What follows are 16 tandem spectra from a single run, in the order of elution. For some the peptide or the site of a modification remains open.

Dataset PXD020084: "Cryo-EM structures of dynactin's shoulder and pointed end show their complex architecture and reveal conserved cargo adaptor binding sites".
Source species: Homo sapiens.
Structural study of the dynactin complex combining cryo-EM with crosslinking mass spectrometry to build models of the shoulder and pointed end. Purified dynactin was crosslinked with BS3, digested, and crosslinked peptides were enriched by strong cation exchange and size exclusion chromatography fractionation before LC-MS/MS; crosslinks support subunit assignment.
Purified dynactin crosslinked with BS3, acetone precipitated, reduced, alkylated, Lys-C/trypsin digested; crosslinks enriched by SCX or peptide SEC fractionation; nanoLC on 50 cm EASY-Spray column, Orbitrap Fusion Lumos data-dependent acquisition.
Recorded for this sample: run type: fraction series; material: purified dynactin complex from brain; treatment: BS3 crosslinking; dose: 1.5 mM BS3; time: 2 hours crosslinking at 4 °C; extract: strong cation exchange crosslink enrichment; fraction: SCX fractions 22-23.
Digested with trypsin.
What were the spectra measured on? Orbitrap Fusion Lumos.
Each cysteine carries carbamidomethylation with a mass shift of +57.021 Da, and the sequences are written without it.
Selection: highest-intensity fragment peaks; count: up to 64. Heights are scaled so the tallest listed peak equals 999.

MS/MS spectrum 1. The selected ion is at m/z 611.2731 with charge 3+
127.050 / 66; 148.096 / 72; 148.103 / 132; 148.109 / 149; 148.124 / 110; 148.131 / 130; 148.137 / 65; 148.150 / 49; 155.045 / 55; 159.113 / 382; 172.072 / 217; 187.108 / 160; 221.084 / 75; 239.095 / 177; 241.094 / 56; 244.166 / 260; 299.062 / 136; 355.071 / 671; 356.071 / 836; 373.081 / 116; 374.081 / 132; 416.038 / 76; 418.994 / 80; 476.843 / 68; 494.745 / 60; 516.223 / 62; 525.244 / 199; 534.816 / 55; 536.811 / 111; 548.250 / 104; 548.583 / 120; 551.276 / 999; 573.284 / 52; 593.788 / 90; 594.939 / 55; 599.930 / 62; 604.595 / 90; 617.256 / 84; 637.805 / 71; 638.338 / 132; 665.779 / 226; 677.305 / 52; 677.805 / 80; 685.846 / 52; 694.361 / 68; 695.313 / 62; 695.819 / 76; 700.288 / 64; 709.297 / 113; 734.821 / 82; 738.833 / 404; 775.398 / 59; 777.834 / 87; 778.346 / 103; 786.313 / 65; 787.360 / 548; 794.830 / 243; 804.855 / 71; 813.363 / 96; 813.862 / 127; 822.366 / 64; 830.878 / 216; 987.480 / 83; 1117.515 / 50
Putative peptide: GNSPSDESEERERDPK (0.90)
Annotation:
- y(2), 244.166
- y(9)++, 573.284
- y(10)++, 637.805
- y(11)++, 695.313
- y(12)++, 738.833
- y(13)++, 787.360
- y(13)+++, 525.244
- y(14)++, 830.878
- b(2), 172.072
- b(14)++, 794.830
- y(13)-H2O++, 778.346
- y(14)-NH3++, 822.366
- b(2)-NH3, 155.045
- b(3)-H2O, 241.094
- b(14)-NH3++, 786.313
- y(11)++ M+1, 695.819

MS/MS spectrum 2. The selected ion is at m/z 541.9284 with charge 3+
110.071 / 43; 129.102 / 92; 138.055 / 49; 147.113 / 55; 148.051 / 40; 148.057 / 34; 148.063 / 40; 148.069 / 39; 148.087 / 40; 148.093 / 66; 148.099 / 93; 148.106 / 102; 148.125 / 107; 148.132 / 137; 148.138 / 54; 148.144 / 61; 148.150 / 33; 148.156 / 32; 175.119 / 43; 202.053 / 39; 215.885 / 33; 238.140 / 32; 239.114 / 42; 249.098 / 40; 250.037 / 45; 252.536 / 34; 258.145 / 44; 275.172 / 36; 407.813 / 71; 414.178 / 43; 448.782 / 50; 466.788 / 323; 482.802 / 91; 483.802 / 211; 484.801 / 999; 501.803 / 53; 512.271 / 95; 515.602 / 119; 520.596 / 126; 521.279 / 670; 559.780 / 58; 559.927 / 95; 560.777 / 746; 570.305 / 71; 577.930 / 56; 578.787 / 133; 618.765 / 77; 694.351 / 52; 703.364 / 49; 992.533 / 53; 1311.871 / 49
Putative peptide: AM(+15.99)EHFPNHQQLQK (0.85); something unlisted (0.15)
Annotation:
- y(1), 147.113
- y(2), 275.172
- y(8), 992.533
- y(9)++, 570.305
- y(11)++, 703.364
- b(10)++, 618.765
- y(1)-H2O, 129.102
- y(2)-NH3, 258.145
- y(11)-H2O++, 694.351
- p-CH4SO+++, 520.596
- imm H, 110.071

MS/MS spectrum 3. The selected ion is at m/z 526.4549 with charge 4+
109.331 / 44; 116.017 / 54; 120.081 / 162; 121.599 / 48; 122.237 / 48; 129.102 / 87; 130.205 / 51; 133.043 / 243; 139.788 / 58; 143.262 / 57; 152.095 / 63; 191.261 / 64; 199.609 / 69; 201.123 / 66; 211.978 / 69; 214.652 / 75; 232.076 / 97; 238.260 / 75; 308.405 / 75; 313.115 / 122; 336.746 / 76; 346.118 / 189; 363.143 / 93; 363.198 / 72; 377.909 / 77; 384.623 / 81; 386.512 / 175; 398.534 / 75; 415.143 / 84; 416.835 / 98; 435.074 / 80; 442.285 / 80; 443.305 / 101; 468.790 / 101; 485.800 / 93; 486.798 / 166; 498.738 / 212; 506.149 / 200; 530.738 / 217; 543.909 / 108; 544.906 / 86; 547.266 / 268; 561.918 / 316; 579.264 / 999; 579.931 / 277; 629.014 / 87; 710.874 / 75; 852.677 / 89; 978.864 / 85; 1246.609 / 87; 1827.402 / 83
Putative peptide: CANCFDCPGCM(+15.99)HTLSTR (0.90)
Annotation:
- y(3), 363.198
- b(2), 232.076
- b(3), 346.118
- b(4), 506.149
- y(9)-H2O++, 530.738
- y(10)-H2O++, 579.264
- a(1), 133.043
- imm F, 120.081

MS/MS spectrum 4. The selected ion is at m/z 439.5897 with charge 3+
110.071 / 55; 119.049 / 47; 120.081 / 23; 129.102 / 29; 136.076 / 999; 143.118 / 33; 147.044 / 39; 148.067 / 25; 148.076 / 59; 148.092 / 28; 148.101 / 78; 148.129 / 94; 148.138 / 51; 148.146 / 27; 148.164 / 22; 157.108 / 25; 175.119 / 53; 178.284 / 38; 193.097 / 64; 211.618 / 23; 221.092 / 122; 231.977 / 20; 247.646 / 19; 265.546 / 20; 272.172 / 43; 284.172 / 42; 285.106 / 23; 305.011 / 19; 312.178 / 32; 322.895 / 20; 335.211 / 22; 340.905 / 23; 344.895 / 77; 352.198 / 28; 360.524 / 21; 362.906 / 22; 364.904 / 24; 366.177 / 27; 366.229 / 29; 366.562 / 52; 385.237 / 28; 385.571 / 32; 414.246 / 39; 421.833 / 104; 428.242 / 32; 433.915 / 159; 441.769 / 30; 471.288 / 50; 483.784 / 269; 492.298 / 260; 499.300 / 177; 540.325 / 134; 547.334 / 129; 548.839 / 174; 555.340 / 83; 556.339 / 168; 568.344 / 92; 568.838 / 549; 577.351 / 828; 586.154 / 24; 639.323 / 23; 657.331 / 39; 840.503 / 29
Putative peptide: YGLGTRLQRPR (0.99)
Annotation:
- y(1), 175.119
- y(2), 272.172
- y(5)++, 335.211
- y(8)++, 492.298
- y(9)++, 548.839
- y(9)+++, 366.229
- y(10)++, 577.351
- y(10)+++, 385.237
- b(2), 221.092
- y(1)-H2O, 157.108
- y(8)-NH3++, 483.784
- y(9)-NH3++, 540.325
- y(10)-H2O++, 568.344
- y(10)-NH3++, 568.838
- a(2), 193.097
- p-NH3+++, 433.915
- int(TRLQ), 499.300
- imm Y, 136.076
- y(10)+++ M+1, 385.571

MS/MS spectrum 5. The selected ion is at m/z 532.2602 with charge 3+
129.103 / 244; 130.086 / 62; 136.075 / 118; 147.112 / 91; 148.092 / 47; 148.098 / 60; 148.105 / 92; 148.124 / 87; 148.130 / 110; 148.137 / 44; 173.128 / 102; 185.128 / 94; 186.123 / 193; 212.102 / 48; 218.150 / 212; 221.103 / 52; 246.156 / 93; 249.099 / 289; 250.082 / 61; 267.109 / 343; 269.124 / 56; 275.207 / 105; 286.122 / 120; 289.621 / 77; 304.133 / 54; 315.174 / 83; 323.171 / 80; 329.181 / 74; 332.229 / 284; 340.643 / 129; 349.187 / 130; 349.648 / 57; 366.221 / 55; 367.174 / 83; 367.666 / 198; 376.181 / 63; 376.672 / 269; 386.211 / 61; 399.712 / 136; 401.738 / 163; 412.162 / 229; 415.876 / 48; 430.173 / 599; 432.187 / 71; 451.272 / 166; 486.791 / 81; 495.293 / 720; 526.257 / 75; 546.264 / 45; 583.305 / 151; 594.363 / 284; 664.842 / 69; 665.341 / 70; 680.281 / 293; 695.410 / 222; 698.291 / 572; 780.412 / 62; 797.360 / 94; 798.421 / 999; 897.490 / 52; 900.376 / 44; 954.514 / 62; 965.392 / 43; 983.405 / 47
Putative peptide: SSTMQYVILMYMK (0.90)
Annotation:
- y(1), 147.112
- y(6), 798.421
- y(6)++, 399.712
- y(7), 897.490
- b(6), 698.291
- b(7), 797.360
- y(1)-H2O, 129.103
- y(1)-NH3, 130.086
- b(6)-H2O, 680.281
- p-H2O+++, 526.257
- imm Y, 136.075

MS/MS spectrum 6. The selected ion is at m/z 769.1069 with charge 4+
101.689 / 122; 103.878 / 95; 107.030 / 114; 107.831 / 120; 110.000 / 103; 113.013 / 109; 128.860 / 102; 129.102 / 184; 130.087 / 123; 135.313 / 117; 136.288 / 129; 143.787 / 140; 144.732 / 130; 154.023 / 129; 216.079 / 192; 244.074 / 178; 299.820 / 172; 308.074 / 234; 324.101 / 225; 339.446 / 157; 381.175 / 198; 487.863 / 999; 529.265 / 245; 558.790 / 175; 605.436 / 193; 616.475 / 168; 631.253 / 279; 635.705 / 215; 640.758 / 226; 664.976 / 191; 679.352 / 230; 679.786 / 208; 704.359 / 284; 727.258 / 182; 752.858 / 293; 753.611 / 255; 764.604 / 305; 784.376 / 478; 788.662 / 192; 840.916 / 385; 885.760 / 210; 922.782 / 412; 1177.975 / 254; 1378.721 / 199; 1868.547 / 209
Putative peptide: no confident match

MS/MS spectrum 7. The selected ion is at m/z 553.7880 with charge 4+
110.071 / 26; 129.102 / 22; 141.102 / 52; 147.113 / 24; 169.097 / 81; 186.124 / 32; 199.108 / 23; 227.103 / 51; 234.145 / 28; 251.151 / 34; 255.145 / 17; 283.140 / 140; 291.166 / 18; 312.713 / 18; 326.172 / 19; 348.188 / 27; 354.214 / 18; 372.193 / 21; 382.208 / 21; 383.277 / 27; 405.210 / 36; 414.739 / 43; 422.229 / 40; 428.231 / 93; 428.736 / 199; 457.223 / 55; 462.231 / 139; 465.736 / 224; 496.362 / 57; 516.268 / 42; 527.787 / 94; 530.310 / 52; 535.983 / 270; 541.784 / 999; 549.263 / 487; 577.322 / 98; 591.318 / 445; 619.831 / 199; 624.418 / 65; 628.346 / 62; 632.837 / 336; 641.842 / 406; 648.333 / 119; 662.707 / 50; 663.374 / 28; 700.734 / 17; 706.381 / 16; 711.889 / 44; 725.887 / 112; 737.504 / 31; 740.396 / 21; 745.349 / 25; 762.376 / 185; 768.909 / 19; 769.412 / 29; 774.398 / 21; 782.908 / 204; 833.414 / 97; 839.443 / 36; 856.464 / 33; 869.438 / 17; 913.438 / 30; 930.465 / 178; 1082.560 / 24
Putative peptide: RRTEEALPEVTPANVSGGGGSK (0.99)
Annotation:
- y(1), 147.113
- y(2), 234.145
- y(3), 291.166
- y(4), 348.188
- y(5), 405.210
- y(6), 462.231
- y(7), 549.263
- y(8), 648.333
- y(9), 762.376
- y(10), 833.414
- y(11), 930.465
- y(11)++, 465.736
- b(6)++, 372.193
- b(7), 856.464
- b(7)++, 428.736
- b(9), 1082.560
- b(9)++, 541.784
- b(10)++, 591.318
- b(11)++, 641.842
- b(11)+++, 428.231
- b(13)++, 725.887
- b(14)++, 782.908
- y(1)-H2O, 129.102
- y(9)-NH3, 745.349
- y(11)-NH3, 913.438
- y(11)-NH3++, 457.223
- b(7)-NH3, 839.443
- b(11)-H2O++, 632.837
- b(14)-NH3++, 774.398
- int(PA-CO), 141.102
- int(PA), 169.097
- int(TP), 199.108
- int(PE), 227.103
- int(PAN), 283.140
- int(PEV), 326.172
- int(PANV), 382.208

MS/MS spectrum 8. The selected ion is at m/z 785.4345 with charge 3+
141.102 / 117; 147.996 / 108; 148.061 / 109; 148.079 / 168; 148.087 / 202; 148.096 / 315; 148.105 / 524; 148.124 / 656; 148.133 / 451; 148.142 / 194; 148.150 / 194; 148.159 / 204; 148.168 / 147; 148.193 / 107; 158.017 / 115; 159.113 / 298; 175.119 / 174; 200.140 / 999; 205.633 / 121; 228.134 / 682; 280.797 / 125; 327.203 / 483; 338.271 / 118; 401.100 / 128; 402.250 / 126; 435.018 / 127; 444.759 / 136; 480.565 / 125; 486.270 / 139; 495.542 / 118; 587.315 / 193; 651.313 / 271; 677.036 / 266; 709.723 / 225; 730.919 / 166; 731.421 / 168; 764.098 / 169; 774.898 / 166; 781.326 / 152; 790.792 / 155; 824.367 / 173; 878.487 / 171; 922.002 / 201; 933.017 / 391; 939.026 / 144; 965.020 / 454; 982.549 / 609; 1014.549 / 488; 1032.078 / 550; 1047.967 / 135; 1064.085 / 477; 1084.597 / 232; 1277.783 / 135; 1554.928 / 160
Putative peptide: unassigned

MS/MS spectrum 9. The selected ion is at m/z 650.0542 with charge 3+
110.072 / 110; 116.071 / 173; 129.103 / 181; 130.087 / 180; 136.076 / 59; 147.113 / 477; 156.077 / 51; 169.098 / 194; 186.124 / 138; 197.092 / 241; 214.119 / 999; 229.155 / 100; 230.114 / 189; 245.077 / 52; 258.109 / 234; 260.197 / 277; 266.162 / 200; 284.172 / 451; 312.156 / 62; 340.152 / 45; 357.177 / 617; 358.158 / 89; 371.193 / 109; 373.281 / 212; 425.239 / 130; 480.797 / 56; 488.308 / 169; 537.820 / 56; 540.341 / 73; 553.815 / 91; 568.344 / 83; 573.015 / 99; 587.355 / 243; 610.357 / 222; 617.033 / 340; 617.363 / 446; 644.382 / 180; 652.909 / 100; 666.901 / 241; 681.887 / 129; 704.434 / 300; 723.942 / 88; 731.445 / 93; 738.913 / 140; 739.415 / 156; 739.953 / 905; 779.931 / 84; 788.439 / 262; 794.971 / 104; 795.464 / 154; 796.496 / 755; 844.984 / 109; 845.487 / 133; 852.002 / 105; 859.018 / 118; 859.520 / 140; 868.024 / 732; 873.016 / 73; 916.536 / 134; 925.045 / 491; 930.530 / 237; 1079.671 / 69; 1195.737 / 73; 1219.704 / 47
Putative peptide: unidentified

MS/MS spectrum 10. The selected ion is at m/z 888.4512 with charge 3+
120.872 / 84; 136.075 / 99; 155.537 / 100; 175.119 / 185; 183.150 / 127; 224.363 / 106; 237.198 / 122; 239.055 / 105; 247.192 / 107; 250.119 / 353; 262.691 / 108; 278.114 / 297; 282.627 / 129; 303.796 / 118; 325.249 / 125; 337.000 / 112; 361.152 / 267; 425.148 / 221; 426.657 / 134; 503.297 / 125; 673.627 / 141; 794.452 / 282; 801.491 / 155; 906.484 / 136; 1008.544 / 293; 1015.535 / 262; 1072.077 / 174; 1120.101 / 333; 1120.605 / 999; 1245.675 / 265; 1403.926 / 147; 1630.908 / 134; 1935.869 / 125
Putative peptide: NYM(+15.99)PLAFSQHTIHVVDKYGLGTR (0.90)
Annotation:
- y(1), 175.119
- y(5), 503.297
- y(7), 794.452
- y(9), 1008.544
- y(20)++, 1120.101
- b(2), 278.114
- b(3), 425.148
- b(3)-CH4SO, 361.152
- a(2), 250.119
- imm Y, 136.075

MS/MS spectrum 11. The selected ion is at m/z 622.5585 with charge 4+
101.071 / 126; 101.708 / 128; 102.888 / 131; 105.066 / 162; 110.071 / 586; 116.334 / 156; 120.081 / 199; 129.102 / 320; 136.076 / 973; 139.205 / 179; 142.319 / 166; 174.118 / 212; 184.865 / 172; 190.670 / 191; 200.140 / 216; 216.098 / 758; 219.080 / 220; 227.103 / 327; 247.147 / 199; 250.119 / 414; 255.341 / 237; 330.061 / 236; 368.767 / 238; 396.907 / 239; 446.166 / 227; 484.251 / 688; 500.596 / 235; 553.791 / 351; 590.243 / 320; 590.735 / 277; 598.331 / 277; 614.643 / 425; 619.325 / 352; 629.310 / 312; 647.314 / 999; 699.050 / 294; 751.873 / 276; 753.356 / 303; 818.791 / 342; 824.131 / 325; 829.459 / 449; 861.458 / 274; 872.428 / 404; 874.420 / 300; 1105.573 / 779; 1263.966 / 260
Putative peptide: ERPTYPELMQHPFFTLHESK (0.90)
Annotation:
- y(9), 1105.573
- y(14)++, 872.428
- b(4), 484.251
- b(5), 647.314
- y(1)-H2O, 129.102
- b(5)-H2O, 629.310
- imm Q, 101.071
- imm H, 110.071
- imm F, 120.081
- imm Y, 136.076

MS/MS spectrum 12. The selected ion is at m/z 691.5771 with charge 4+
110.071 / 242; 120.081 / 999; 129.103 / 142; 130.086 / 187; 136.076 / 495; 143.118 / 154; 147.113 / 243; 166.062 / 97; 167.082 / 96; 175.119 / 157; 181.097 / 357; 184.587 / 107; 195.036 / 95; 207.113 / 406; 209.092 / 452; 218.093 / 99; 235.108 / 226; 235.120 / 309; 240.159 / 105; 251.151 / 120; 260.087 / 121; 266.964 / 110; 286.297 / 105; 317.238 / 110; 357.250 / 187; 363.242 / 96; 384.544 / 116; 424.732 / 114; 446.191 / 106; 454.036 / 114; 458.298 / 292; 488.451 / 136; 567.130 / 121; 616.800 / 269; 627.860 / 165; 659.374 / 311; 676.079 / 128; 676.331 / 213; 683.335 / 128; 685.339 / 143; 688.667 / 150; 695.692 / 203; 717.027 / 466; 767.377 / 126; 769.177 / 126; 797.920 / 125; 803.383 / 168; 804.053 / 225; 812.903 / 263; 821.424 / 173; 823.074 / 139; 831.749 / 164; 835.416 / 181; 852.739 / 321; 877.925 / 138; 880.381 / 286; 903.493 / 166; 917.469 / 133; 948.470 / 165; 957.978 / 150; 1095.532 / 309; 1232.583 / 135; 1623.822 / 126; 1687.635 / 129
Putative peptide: (-17.03)-QPFSGDPHM(+15.99)VSVHIHFSNSSDTPIK (0.90)
Annotation:
- y(1), 147.113
- y(3), 357.250
- y(4), 458.298
- y(9), 948.470
- y(10), 1095.532
- y(11), 1232.583
- y(11)++, 616.800
- y(17)++, 957.978
- y(19)+++, 717.027
- y(22)+++, 803.383
- b(2), 209.092
- y(1)-H2O, 129.103
- y(1)-NH3, 130.086
- a(2), 181.097
- int(SGD), 260.087
- imm H, 110.071
- imm F, 120.081

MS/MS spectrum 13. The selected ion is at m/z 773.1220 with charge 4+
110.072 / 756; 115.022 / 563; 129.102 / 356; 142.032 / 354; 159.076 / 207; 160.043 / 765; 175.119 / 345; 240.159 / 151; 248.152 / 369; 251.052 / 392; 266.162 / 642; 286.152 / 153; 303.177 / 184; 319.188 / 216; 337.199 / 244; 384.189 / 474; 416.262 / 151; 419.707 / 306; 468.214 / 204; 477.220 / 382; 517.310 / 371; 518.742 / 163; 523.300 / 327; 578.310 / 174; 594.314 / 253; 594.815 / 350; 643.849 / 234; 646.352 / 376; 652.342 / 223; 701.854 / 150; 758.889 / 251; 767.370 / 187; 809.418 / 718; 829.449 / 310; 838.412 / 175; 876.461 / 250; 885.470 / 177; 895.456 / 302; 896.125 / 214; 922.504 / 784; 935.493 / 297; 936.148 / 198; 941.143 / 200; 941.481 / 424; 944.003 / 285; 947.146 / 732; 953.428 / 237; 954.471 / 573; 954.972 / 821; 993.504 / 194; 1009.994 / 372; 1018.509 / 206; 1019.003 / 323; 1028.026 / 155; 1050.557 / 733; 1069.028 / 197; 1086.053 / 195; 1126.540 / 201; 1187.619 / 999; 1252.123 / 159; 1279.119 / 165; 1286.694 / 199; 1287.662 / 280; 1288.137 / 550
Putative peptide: unknown

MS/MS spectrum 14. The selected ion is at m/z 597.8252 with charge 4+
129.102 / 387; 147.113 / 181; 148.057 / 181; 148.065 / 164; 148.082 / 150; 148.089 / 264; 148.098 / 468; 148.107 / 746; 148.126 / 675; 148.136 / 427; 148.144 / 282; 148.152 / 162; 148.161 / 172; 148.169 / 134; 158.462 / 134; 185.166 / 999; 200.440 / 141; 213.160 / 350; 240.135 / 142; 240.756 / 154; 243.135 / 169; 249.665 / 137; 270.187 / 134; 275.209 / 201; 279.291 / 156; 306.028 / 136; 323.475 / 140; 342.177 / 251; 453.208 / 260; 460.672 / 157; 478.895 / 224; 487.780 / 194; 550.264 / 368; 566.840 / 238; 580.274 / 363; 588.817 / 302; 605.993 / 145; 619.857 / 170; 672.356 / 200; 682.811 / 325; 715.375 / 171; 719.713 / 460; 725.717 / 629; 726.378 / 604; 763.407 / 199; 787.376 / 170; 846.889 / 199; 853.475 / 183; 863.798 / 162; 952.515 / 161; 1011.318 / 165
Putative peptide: unassigned

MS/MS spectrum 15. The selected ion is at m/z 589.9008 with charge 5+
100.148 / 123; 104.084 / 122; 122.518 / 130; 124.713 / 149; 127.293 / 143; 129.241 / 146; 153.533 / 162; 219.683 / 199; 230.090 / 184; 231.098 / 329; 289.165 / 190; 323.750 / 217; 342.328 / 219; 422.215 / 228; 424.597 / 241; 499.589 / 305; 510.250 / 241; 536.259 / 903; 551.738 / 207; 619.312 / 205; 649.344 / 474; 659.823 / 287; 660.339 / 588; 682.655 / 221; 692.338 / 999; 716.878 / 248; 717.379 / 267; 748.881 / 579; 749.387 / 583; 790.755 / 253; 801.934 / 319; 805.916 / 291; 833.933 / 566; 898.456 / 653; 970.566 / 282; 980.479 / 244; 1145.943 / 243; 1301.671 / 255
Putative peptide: HQGVNITETGLEGLLFGM(+15.99)LDRETDRK (0.90)
Annotation:
- y(11)++, 692.338
- y(12)++, 748.881
- y(12)+++, 499.589
- y(14)++, 833.933
- y(15)++, 898.456
- b(4), 422.215
- b(5), 536.259
- b(6), 649.344
- b(9), 980.479
- y(11)-CH4SO++, 660.339
- y(12)-CH4SO++, 716.878
- y(14)-CH4SO++, 801.934
- b(10)-H2O++, 510.250
- b(13)-H2O++, 659.823
- int(TE), 231.098
- y(12)-CH4SO++ M+1, 717.379
- y(12)++ M+1, 749.387

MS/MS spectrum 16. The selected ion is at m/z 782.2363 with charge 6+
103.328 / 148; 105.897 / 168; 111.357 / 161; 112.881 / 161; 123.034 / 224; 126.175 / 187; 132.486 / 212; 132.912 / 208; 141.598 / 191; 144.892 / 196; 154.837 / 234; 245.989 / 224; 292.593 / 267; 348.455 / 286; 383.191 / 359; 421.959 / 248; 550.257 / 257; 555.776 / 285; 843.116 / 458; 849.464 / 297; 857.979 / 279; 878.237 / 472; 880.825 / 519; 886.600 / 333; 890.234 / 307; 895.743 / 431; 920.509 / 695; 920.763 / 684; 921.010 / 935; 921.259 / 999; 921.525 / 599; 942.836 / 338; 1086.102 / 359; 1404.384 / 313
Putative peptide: no reliable match